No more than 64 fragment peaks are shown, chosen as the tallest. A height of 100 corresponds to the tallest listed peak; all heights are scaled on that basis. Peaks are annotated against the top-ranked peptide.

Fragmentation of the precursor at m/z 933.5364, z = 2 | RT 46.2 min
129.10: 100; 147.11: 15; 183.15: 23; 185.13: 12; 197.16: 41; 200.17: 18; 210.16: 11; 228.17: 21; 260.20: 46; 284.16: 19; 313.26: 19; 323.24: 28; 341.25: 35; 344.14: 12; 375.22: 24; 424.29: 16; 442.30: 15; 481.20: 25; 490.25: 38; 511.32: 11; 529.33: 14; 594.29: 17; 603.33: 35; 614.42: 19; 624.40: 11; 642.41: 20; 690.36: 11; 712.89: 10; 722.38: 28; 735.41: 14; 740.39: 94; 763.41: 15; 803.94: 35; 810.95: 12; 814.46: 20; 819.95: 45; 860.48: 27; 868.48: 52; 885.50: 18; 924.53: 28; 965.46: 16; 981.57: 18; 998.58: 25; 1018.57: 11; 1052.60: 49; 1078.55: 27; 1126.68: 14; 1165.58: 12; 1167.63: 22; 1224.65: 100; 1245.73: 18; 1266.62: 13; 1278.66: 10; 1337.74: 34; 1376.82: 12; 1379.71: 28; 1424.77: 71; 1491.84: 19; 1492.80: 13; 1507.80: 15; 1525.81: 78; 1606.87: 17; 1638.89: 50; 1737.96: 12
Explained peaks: 147.11: y1 +K, 260.20: y2 +L, 375.22: y3 +D, 490.25: y4 +D, 603.33: y5 +L, 740.39: y6 +H, 868.48: y7 +K, 981.57: y8 +I, 1052.60: y9 +A, 1167.63: y10 +D, 1224.65: y11 +G, 1337.74: y12 +L, 1424.77: y13 +S, 712.89: y13++, 1525.81: y14 +T, 763.41: y14++, 1638.89: y15 +L, 819.95: y15++, 1737.96: y16 +V, 228.17: b2 +KV, 341.25: b3 +L, 442.30: b4 +T, 529.33: b5 +S, 642.41: b6 +L, 814.46: b8 +GD, 885.50: b9 +A, 998.58: b10 +I, 1126.68: b11 +K, 1376.82: b13 +HL, 1491.84: b14 +D, 1606.87: b15 +D, 803.94: b15++, 860.48: b16++ +L, 129.10: y1-H2O, 722.38: y6-H2O, 1507.80: y14-H2O, 810.95: y15-H2O++, 210.16: b2-H2O, 323.24: b3-H2O, 424.29: b4-H2O, 511.32: b5-H2O, 624.40: b6-H2O, 1245.73: b12-H2O, 200.17: a2, 313.26: a3, 614.42: a6, 924.53: precursor-H2O++, 185.13: internal AI, 344.14: internal LDD, 481.20: internal HLDD
Putative IDs:
1. KVLTSLGDAIKHLDDLK	high, 99%
Molecular formula: C83H144N22O26
Calculated mass: 1865.0622 Da
Explained intensity: 85%
Backbone bonds with an ion: 16 of 16
Precursor neutral mass: 1865.058 Da
Stretches of unproven order: none

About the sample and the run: Organism of origin: Homo sapiens. Experimental condition: clinical group: histologically normal; time: fetal; material: heart; extract: basic reversed-phase peptide fractionation; method: basic reversed-phase fractionation, LTQ Orbitrap Elite; fraction: 19. The peptides result from digestion with trypsin. Fragmentation mode: HCD.